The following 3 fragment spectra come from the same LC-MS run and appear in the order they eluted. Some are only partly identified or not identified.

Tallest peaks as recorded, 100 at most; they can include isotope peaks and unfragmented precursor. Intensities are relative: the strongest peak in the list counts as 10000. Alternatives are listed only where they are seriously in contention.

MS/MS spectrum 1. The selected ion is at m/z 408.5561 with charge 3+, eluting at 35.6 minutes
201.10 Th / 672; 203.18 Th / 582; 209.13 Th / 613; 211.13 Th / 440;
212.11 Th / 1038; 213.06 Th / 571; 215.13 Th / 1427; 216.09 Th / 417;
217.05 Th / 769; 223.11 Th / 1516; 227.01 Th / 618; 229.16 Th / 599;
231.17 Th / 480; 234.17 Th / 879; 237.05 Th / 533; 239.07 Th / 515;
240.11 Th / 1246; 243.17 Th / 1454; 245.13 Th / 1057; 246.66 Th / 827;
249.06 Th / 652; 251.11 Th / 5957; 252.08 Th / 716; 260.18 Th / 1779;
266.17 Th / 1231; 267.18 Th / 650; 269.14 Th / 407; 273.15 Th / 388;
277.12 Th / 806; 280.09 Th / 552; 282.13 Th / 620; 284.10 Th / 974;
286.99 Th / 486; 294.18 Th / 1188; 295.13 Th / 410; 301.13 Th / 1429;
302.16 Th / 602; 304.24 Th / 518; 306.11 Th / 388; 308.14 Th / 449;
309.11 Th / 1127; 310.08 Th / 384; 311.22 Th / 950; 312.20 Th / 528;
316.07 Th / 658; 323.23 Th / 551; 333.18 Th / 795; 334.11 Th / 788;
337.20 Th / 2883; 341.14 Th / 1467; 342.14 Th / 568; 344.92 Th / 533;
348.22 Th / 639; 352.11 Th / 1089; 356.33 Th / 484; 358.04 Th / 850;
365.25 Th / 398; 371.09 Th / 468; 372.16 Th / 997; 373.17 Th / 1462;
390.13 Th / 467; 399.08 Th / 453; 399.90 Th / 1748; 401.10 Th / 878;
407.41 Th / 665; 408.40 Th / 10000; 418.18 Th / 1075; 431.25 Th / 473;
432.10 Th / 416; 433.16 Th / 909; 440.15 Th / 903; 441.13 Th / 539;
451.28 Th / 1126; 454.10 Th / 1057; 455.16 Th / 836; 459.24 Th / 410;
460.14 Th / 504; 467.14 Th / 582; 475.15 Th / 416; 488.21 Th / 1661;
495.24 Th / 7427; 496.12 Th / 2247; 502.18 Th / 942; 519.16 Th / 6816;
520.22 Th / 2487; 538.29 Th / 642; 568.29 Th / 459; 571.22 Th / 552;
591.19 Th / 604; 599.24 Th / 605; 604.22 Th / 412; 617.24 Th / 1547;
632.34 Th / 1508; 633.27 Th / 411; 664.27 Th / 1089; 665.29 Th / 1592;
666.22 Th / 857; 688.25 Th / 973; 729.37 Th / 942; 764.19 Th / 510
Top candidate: HLPFPITNER
Chance of being right: 90%
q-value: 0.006 | Neutral mass: 1222.646 Da
Fragment annotation: a2 223.11, b2 251.11, y2 304.24, b3 348.22, y6++ 365.25, y3 418.18, b4 495.24, b4 iso1 496.12, y4 519.16, y4 iso1 520.22, y5 632.34, y5 iso1 633.27, y6 729.37

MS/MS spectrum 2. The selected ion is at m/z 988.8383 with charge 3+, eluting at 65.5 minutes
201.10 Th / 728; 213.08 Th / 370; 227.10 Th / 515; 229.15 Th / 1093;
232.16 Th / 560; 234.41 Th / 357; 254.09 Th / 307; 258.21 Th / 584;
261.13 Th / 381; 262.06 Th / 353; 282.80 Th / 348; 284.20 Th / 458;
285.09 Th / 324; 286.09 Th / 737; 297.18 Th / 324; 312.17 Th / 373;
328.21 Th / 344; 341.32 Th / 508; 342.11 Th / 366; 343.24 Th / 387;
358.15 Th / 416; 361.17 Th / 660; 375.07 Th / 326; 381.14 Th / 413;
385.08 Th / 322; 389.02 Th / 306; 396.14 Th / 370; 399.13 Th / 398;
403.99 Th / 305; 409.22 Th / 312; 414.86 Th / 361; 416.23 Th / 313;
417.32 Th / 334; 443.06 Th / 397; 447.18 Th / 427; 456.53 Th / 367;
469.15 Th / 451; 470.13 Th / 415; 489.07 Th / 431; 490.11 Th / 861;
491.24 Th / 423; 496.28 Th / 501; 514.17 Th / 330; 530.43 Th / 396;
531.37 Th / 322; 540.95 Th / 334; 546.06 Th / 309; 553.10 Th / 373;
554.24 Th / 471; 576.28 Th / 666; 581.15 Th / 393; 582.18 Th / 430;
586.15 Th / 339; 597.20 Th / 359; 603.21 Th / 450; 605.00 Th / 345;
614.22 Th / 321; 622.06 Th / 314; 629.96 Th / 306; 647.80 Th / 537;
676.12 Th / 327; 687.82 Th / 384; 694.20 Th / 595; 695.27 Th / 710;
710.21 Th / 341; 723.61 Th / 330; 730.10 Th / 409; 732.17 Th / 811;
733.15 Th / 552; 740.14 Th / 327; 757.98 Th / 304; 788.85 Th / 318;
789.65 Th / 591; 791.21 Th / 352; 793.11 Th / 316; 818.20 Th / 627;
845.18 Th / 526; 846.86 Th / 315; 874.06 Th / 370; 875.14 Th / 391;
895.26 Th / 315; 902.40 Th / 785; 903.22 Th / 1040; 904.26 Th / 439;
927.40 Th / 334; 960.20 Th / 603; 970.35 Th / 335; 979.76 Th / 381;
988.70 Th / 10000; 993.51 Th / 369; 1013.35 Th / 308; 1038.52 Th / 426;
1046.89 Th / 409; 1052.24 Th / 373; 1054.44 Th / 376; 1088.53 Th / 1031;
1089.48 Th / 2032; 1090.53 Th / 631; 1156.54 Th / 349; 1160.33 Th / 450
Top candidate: none found
Neutral mass: 2963.493 Da

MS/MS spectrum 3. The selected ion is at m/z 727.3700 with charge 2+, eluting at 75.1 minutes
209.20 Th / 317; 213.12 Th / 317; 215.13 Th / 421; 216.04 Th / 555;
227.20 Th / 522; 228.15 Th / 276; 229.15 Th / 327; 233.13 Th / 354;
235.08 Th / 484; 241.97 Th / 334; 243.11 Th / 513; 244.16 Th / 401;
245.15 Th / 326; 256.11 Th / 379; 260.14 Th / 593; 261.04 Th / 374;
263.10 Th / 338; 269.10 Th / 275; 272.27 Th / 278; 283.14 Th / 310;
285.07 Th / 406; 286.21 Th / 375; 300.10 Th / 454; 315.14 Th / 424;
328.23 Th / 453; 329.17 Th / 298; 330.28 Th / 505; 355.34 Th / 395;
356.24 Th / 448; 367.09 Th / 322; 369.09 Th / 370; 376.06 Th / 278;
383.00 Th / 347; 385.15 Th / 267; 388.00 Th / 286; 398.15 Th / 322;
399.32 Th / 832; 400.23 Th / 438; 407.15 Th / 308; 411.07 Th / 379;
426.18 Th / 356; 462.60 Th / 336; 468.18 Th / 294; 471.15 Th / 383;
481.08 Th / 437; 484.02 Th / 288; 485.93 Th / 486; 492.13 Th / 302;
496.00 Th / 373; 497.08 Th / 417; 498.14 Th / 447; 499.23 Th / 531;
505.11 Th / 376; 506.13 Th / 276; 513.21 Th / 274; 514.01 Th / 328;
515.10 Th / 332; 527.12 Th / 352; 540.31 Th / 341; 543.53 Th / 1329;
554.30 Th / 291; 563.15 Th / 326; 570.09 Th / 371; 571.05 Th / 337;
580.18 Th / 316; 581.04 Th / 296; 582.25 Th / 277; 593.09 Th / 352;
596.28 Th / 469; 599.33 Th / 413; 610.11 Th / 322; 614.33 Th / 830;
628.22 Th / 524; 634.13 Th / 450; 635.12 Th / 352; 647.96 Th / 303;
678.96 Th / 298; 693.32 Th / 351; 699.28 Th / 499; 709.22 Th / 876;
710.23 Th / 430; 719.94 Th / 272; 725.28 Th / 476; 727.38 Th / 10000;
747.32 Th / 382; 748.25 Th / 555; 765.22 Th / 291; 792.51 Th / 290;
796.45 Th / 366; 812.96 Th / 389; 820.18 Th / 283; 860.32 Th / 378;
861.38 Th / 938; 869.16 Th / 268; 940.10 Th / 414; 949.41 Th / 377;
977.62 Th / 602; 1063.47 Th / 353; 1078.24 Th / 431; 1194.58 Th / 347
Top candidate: no peptide assigned
Neutral mass: 1452.725 Da

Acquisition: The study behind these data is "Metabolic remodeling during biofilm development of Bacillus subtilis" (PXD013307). The sample was obtained from Bacillus subtilis subsp. subtilis NCIB 3610 = ATCC 6051 = DSM 10. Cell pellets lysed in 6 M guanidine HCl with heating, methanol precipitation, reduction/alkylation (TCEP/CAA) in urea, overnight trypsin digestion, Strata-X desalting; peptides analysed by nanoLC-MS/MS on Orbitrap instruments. Digestion protease: trypsin. MS2 fragmentation method: HCD. The fragment scans are low resolution (about ±0.5 m/z).